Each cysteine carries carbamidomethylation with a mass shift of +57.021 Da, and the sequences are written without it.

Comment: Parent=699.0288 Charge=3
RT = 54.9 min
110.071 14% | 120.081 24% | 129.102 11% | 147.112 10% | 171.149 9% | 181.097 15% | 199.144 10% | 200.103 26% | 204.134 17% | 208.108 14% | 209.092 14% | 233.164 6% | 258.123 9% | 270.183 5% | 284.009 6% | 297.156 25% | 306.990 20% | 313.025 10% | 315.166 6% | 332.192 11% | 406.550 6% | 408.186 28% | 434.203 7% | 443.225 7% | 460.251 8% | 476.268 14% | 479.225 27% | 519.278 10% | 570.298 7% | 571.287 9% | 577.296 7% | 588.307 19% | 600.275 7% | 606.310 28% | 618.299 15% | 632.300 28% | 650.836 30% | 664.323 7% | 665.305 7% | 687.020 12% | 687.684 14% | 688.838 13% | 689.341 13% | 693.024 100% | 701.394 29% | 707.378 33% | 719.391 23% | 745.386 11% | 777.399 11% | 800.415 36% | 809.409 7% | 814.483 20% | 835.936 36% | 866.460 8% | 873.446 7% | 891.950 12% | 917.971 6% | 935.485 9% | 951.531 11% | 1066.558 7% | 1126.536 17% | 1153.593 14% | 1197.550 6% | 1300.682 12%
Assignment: QPAQAWLFSDHLIQQQGK (prob. 0.99)
Formula: C95H143N27O27 | Calculated monoisotopic mass: 2094.0647 Da | Error: -0.0 ppm | Backbone bonds with an ion: 16 of 17 | Source protein: Polypeptide N-acetylgalactosaminyltransferase 16 (GALNT16, Q8N428) | Stretches of unproven order: Q1-P2
Fragment annotation: 110.071 (immonium H), 120.081 (immonium F), 129.102 (y1-H2O), 147.112 (y1), 200.103 (int AQ), 204.134 (y2), 208.108 (b2-H2O), 209.092 (b2-NH3), 258.123 (int AW), 297.156 (b3), 315.166 (y3-NH3), 332.192 (y3), 408.186 (b4-NH3), 443.225 (y4-NH3), 460.251 (y4), 476.268 (y8(2+)), 479.225 (b5-NH3), 571.287 (y5-NH3), 577.296 (y10(2+)), 588.307 (y5), 632.300 (b11-H2O(2+)), 650.836 (y11(2+)), 664.323 (b6-H2O), 665.305 (b6-NH3), 688.838 (b12-H2O(2+)), 689.341 (b12-NH3(2+)), 693.024 (parent-H2O(3+)), 701.394 (y6), 707.378 (y12(2+)), 745.386 (b13-H2O(2+)), 777.399 (b7-H2O), 800.415 (y13(2+)), 809.409 (b14-H2O(2+)), 814.483 (y7), 835.936 (y14(2+)), 873.446 (b15-H2O(2+)), 935.485 (y16(2+)), 951.531 (y8), 1066.558 (y9), 1126.536 (b10-H2O), 1153.593 (y10)

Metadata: Source organism: Homo sapiens. For these spectra the fragmentation method was HCD.